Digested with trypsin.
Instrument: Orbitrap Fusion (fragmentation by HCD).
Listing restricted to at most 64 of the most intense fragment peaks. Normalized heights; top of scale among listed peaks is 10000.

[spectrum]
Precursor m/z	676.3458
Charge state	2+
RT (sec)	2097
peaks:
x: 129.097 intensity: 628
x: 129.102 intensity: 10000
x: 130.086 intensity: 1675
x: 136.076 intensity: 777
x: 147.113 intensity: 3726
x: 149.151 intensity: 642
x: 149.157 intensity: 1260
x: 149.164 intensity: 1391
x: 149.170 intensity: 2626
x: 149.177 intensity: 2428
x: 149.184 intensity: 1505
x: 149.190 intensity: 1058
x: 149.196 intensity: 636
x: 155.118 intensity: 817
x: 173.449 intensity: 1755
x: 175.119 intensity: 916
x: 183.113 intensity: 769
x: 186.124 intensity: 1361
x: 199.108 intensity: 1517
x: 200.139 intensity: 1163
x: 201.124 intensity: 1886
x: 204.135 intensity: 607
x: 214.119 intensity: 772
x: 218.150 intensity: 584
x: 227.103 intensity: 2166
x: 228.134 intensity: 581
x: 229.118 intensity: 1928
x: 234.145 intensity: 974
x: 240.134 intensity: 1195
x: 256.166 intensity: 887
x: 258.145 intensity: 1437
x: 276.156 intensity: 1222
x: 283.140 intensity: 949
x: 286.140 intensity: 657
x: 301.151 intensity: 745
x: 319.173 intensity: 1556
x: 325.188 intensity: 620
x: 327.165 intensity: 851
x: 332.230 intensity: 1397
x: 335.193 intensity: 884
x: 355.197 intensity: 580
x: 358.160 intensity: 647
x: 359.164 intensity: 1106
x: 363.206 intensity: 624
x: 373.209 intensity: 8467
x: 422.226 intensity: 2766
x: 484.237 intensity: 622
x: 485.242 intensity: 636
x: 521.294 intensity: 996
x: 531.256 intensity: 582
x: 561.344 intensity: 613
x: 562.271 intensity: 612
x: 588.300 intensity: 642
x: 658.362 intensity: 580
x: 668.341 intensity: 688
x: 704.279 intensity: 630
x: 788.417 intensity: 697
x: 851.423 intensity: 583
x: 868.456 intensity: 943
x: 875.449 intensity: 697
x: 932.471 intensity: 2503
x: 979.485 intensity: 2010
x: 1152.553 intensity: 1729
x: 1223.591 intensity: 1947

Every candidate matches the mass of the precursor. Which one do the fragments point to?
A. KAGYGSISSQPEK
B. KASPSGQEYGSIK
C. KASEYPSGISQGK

A
How many b and y ions does each candidate match? 12 for A, 4 for B and 5 for C.

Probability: 99%
Interpreted peaks: 147.113 [y1], 276.156 [y2], 373.209 [y3], 588.300 [y5], 788.417 [y7], 875.449 [y8], 932.471 [y9], 1152.553 [y11], 1223.591 [y12], 200.139 [b2], 851.423 [b9], 979.485 [b10], 129.102 [y1-H2O], 130.086 [y1-NH3], 258.145 [y2-H2O], 355.197 [y3-H2O], 484.237 [y4-NH3], 183.113 [b2-NH3], 240.134 [b3-NH3], 136.076 [Imm-Y]